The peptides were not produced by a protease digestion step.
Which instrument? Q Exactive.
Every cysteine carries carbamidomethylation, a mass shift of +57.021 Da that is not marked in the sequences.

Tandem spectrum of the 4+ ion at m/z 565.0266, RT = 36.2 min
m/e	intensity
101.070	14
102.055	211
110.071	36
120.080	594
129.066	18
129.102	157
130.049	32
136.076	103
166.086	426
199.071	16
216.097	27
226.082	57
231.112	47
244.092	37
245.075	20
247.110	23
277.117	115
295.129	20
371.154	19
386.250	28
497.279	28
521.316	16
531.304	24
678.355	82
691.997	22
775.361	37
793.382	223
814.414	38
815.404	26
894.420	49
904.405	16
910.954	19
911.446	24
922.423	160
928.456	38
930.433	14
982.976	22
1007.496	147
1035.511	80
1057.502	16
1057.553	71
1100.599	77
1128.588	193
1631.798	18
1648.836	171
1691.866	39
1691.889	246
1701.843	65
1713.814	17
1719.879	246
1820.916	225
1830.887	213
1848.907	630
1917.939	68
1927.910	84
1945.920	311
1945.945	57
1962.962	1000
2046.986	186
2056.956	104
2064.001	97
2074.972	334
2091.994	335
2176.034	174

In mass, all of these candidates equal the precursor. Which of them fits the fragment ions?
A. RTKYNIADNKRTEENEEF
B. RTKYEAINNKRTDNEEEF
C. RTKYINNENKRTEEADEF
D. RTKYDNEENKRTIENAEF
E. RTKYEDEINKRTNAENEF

Pick E, RTKYEDEINKRTNAENEF. Per candidate, the matched b and y ions number 6 for A, 6 for B, 5 for C, 6 for D and 12 for E.

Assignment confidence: 0.99
Labelled peaks:
102.055 E immonium
120.080 F immonium
136.076 Y immonium
166.086 y1
216.097 internal TN
226.082 internal EN-H2O
244.092 internal EN
245.075 internal ED
277.117 y2-H2O
295.129 y2
386.250 b3
531.304 b4-H2O
678.355 b5
793.382 b6
904.405 b7-H2O
922.423 b7
1035.511 b8
1631.798 b13-NH3
1648.836 b13
1691.889 a14
1719.879 b14
1820.916 a15
1830.887 b15-H2O
1848.907 b15
1945.945 b16-NH3
1962.962 b16
2064.001 a17
2074.972 b17-NH3
2091.994 b17